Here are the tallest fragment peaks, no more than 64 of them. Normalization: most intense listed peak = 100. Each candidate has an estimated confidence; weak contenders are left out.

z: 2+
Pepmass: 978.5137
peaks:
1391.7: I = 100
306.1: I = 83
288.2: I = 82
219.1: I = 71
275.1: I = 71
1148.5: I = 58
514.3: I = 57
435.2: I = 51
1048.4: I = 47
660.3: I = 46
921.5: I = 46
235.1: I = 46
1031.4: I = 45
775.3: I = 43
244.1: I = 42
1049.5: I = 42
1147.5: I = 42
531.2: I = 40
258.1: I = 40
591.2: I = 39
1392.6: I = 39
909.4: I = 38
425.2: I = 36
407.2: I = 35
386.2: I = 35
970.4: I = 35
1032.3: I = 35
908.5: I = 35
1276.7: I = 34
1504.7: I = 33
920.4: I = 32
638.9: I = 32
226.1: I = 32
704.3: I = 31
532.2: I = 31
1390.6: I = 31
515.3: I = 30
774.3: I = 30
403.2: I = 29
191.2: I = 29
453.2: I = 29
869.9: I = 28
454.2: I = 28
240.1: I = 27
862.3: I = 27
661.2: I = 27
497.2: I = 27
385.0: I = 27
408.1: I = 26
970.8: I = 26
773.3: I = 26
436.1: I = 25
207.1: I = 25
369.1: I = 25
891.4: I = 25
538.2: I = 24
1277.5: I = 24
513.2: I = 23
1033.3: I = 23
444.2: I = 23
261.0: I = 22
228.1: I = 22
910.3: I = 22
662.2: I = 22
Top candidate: no reliable match

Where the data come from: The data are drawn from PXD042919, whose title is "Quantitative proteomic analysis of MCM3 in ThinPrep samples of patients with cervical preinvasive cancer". Sample organism: Homo sapiens. Digestion of the proteins employed trypsin. Low-resolution MS/MS; allow 0.5 m/z on fragment masses.